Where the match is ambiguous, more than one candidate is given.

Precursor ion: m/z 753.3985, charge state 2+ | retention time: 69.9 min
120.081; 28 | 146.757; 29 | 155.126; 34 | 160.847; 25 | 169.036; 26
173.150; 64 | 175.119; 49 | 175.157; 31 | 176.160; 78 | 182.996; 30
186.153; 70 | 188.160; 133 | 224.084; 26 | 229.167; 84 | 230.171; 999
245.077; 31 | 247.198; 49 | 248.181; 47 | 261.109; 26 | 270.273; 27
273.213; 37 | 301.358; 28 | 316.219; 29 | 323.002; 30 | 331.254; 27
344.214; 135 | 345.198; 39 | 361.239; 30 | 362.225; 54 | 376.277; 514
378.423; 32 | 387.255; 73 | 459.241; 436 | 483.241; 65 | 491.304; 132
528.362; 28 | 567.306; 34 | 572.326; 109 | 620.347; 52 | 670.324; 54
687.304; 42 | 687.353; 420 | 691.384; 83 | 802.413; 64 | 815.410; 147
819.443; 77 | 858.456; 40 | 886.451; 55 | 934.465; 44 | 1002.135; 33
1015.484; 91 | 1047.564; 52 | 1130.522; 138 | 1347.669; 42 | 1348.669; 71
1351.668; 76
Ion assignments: 376.277 = y1 +K[TMT6plex], 491.304 = y2 +D, 620.347 = y3 +E, 691.384 = y4 +A, 819.443 = y5 +Q, 934.465 = y6 +D, 1047.564 = y7 +L, 344.214 = b1 +[TMT6plex]-N, 459.241 = b2 +D, 572.326 = b3 +L, 687.353 = b4 +D, 815.410 = b5 +Q, 886.451 = b6 +A, 1015.484 = b7 +E, 1130.522 = b8 +D, 802.413 = y5-NH3, 670.324 = b4-NH3, 316.219 = a1, 858.456 = a6, 245.077 = int(ED), 230.171 = whole tag
Suggested sequence: [TMT6plex]-NDLDQAEDK[TMT6plex]
Reliability: firm, 99%
Modifications: a TMT 6/10/11-plex tag on the N-terminus and a TMT 6/10/11-plex tag on K9
Theoretical neutral mass: 1504.7775 Da
Matched intensity: 70%
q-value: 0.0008
Observed mass: 1504.782 Da

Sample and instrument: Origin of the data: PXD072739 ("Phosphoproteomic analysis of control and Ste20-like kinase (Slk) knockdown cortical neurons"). Taxonomy: Mus musculus. Cleaved with trypsin. Acquired on Q Exactive with HCD.